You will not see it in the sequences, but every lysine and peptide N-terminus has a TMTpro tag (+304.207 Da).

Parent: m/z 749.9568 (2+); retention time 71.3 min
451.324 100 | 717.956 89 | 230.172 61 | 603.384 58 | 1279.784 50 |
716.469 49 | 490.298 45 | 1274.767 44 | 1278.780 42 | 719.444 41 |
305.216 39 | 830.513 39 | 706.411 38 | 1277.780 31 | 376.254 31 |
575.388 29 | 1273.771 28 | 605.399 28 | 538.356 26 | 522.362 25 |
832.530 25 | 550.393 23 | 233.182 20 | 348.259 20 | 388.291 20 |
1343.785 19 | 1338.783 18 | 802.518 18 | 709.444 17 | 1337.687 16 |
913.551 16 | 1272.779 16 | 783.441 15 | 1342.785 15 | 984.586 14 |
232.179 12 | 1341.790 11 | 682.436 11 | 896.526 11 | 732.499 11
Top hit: ANLLNM[Oxidation]AK
Match probability: 99%
PTMs: oxidation on M6 | Intensity explained: 57% | Bonds covered: 7 of 7 | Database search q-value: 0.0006 | Precursor neutral mass: 1497.899 Da | Residues whose order the peaks leave open: none
Ions assigned: 451.324 is y1 | 717.956 is prec-64(2+) | 603.384 is b3 | 716.469 is b4 | 490.298 is b2 | 719.444 is y4-64 | 305.216 is cleaved tag | 830.513 is b5 | 376.254 is b1 | 575.388 is a3 | 605.399 is y3-64 | 522.362 is y2 | 832.530 is y5-64 | 348.259 is a1 | 802.518 is a5 | 913.551 is b6-64 | 783.441 is y4 | 984.586 is b7-64 | 896.526 is y5

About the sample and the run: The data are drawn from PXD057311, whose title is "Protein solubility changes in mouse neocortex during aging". In terms of species, the sample is from Mus musculus. The sample: run type: fraction series; material: neocortex; fraction: basic pH fraction 20. Digested with trypsin. Spectra were acquired by HCD fragmentation; the instrument was Orbitrap Exploris 480.